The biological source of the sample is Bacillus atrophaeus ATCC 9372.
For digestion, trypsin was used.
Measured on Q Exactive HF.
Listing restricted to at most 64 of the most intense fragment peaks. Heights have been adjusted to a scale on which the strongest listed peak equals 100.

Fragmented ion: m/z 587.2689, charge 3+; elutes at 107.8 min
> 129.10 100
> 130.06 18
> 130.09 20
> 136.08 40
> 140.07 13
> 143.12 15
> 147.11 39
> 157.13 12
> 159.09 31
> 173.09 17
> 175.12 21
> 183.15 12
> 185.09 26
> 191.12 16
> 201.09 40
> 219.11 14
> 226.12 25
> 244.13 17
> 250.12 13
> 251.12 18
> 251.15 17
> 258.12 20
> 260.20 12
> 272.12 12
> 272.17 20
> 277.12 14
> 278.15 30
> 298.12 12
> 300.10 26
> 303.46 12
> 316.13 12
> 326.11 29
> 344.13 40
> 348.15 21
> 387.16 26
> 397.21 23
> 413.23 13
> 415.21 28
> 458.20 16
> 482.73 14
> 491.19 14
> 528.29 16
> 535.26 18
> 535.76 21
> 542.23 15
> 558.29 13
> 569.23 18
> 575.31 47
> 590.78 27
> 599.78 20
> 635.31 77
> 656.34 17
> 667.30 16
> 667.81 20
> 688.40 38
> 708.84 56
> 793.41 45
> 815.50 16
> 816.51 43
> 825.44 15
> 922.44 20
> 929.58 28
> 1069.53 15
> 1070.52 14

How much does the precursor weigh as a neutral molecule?
Multiplying (m/z − 1.00728) by 3 gives a neutral mass of 1758.785 Da.

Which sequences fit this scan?
(-17.03)-QTMFAEFEHQIHMK [almost certain, 99%]

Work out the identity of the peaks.
ion	m/z
y1-H2O	129.10
y1-NH3	130.09
y1	147.11
a2	185.09
y2	278.15
a3	316.13
b3-H2O	326.11
b3	344.13
int(FAE)	348.15
y6++	397.21
y3	415.21
b4	491.19
y4	528.29
y8++	535.26
y8++ M+1	535.76
y9-H2O++	590.78
y9++	599.78
y10++	635.31
y5	656.34
y11++	708.84
y6	793.41
y7	922.44
y8	1069.53

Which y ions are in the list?
y1, y2, y3, y4, y5, y6, y7, y8, y9, y10 and y11.

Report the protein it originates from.
Oligopeptidase F (BATR1942_03410, A0ABM5LV82), residues 526 to 539.

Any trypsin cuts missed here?
Zero.

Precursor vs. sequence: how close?
Calculated m/z 587.2692 implies an error of -0.5 ppm.